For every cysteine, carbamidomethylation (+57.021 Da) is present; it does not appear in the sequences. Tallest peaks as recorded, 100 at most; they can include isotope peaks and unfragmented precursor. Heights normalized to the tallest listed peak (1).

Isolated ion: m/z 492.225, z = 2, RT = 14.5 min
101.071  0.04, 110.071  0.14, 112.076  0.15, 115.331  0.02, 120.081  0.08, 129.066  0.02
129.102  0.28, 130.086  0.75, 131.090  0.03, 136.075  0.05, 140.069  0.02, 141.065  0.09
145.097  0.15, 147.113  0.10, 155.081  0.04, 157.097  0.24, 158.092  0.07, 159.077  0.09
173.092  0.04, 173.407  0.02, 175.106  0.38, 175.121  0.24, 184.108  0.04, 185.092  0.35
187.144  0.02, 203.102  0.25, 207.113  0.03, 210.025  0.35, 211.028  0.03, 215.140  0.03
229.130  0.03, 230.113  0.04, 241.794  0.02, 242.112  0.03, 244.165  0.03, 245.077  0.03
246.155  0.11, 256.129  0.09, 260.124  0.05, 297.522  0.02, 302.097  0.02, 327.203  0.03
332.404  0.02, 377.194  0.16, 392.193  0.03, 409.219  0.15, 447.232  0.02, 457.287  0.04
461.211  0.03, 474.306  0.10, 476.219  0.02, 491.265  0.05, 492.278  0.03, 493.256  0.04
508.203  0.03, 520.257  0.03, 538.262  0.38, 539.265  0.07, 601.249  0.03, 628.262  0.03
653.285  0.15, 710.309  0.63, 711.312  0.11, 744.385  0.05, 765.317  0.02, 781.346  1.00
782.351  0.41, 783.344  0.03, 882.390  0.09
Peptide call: TTAGDEYAR
Reliability: secure, 99%
Formula: C40H62N12O17
Calculated monoisotopic mass: 982.4356 Da
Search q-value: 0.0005
Interpreted peaks: 781.346 y7; 710.309 y6; 782.351 y7 M+1; 538.262 y4; 175.106 a2; 185.092 b2-H2O; 203.102 b2; 175.121 y1; 653.285 y5; 145.097 internal TA-CO; 409.219 y3; 711.312 y6 M+1; 246.155 y2; 256.129 b3-H2O; 882.390 y8; 539.265 y4 M+1; 158.092 y1-NH3; 136.075 immonium Y; 173.092 internal TA; 155.081 internal TA-H2O; 101.071 internal AG-CO; 230.113 internal TAG; 245.077 internal DE; 392.193 y3-NH3; 229.130 y2-NH3; 302.097 internal GDE; 129.066 internal AG

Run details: Digestion of the proteins employed trypsin. MS instrument: Q Exactive.